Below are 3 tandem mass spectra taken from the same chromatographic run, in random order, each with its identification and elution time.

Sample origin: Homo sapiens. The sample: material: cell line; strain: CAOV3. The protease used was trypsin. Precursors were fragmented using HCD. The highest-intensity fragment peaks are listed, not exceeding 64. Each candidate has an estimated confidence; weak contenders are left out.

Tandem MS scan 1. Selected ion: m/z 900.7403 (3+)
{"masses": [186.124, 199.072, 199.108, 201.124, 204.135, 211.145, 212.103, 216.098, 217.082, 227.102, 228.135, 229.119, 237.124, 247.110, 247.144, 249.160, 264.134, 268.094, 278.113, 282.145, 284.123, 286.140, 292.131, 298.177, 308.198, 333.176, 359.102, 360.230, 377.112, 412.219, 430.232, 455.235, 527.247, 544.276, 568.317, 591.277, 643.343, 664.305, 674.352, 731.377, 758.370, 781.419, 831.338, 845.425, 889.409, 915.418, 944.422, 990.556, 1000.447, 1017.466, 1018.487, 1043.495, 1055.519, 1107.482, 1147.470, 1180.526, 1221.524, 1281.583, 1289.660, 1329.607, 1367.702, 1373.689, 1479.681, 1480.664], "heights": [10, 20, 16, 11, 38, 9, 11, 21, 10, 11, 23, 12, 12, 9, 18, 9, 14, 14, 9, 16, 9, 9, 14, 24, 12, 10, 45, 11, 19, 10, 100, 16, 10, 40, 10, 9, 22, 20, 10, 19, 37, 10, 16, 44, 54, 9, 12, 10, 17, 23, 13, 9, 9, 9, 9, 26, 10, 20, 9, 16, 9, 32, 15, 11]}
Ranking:
1. DTC(+57.02)PPLM(+15.99)LYNPTTYQMDVNPEGK, probability 99%
What each peak is: 186.12 y2-H2O, 199.07 b2-H2O, 199.11 PT internal, 204.14 y2, 211.15 PL internal, 212.10 NP internal, 217.08 b2, 227.10 PE internal, 264.13 YQ-CO internal, 278.11 YN internal, 284.12 PEG internal, 292.13 YQ internal, 308.20 PPL internal, 333.18 y3, 359.10 b3-H2O, 377.11 b3, 412.22 y4-H2O, 430.23 y4, 455.24 PPLM(+15.99) internal, 527.25 y5-NH3, 544.28 y5, 568.32 PPLM(+15.99)L internal, 591.28 PTTYQ internal, 643.34 y6, 731.38 PPLM(+15.99)LY internal, 758.37 y7, 831.34 b7, 889.41 y8, 944.42 b8, 1000.45 y9-NH3, 1017.47 y9, 1107.48 b9, 1180.53 y10, 1221.52 b10, 1281.58 y11, 1479.68 y13
Recorded at 187.6 min

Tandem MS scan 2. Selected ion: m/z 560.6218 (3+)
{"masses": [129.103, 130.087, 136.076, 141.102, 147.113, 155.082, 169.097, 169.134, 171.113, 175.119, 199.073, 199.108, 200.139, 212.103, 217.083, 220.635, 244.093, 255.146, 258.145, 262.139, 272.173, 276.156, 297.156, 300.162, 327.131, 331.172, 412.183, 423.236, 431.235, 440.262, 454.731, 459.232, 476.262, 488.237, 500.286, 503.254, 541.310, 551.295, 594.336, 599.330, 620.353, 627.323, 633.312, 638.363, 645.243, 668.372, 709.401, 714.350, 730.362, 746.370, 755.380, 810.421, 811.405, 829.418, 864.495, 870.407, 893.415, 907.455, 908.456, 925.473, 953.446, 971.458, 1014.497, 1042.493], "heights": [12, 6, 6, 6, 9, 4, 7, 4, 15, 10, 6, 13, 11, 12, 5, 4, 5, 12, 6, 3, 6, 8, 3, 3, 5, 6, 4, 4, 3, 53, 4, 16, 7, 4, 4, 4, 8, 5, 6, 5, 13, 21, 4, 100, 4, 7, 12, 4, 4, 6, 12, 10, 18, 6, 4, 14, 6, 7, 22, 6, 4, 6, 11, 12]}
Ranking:
1. SSRQPAQDTAPTPAPR, probability 99%
What each peak is: 141.10 PA-CO internal, 169.10 PA internal, 171.11 PT-CO internal, 175.12 y1, 199.07 DT-H2O internal, 199.11 PT internal, 217.08 DT internal, 220.64 y4²⁺, 244.09 QD internal, 255.15 y2-NH3, 272.17 y2, 297.16 QPA internal, 331.17 b3, 412.18 PAQD internal, 423.24 y4-NH3, 431.24 a4, 440.26 y4, 454.73 y9-NH3²⁺, 459.23 b4, 541.31 y5, 599.33 a6, 620.35 y6-H2O, 627.32 b6, 638.36 y6, 709.40 y7, 755.38 b7, 870.41 b8, 908.46 y9-NH3, 925.47 y9, 953.45 b9-H2O, 971.46 b9, 1014.50 a10, 1042.49 b10
Recorded at 25.3 min

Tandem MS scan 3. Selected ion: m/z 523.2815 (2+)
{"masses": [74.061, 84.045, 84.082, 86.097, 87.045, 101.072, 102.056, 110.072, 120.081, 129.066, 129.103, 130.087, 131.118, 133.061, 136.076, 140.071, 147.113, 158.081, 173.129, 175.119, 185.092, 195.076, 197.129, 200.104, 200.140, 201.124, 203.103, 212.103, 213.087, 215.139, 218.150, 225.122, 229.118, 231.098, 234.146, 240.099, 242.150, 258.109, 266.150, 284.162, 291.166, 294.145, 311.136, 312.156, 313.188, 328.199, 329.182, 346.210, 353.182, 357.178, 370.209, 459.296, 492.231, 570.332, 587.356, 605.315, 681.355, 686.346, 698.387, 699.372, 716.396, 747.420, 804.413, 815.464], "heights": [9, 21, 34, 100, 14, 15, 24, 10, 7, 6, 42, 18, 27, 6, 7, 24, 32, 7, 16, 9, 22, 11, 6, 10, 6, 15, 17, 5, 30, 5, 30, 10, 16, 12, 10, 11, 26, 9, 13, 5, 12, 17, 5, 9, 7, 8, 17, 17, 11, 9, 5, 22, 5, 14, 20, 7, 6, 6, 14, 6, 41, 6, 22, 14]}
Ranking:
1. ETVEQLQAK, probability 99%
What each peak is: 74.06 imm T, 84.05 imm E-H2O, 84.08 imm K-NH3, 86.10 imm L/I, 101.07 imm Q, 102.06 a1, 129.10 y1-H2O, 130.09 y1-NH3, 147.11 y1, 200.10 QA internal, 200.14 y2-H2O, 201.12 y2-NH3, 203.10 a2, 213.09 b2-H2O, 218.15 y2, 229.12 VE internal, 231.10 b2, 240.10 EQ-H2O internal, 242.15 QL internal, 258.11 EQ internal, 312.16 b3-H2O, 313.19 LQA internal, 328.20 y3-H2O, 329.18 y3-NH3, 346.21 y3, 357.18 VEQ internal, 370.21 QLQ internal, 459.30 y4, 570.33 y5-NH3, 587.36 y5, 698.39 y6-H2O, 699.37 y6-NH3, 716.40 y6, 815.46 y7
Recorded at 33.9 min